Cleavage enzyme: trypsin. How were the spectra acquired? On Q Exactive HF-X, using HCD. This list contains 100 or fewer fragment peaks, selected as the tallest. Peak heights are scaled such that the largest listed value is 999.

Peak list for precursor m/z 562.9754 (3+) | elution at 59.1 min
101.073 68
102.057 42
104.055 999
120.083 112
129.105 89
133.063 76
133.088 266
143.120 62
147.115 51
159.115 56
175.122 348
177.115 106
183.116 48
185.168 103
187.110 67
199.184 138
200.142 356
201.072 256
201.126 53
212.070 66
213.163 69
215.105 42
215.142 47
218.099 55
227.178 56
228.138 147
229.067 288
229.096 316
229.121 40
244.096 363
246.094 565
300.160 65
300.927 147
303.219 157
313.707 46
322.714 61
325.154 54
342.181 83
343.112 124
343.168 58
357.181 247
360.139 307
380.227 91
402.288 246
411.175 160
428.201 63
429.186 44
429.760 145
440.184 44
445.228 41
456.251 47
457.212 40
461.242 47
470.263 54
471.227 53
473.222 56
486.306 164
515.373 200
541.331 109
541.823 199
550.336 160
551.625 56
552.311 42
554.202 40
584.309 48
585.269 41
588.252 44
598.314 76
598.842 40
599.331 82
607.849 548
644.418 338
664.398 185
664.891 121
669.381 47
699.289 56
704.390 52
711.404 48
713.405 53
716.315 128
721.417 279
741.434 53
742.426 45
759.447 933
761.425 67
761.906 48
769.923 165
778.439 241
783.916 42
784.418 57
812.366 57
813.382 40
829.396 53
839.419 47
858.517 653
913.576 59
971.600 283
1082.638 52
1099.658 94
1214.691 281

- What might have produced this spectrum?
  MNNIDQLVDEIVKR (0.99)

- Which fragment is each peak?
  104.055 imm. M; 759.447 y6; 858.517 y7; 246.094 b2; 607.849 y10(2+); 244.096 DQ internal; 200.142 NI-28 internal; 175.122 y1; 644.418 y5; 229.096 NN internal; 360.139 b3; 229.067 b2-17; 971.600 y8; 1214.691 y10; 721.417 y12(2+); 357.181 IDQ internal; 402.288 y3; 778.439 y13(2+); 515.373 y4; 541.823 y9-17(2+); 664.398 y11(2+); 769.923 y13-17(2+); 486.306 y8(2+); 550.336 y9(2+); 303.219 y2; 228.138 NI internal; 429.760 y7(2+); 716.315 b6; 343.112 b3-17; 541.331 y9-18(2+); 185.168 LV-28 internal; 1099.658 y9; 380.227 y6(2+); 342.181 NNI internal; 599.331 y10-17(2+); 213.163 LV internal; 101.073 imm. Q; 187.110 VD-28 internal; 322.714 y5(2+); 343.168 NID internal; 812.366 b7-17; 699.289 b6-17; 473.222 b4; 218.099 a2; 201.126 ID-28 internal; 471.227 NIDQ internal; 741.434 y6-18; 829.396 b7; 1082.638 y9-17; 456.251 DQLV internal; 313.707 y5-18(2+); 742.426 y6-17; 588.252 b5; 215.105 VD internal; 102.057 imm. E; 445.228 a4; 229.121 ID internal; 457.212 NNID internal; 598.842 y10-18(2+)

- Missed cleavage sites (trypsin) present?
  n = 1; after K13.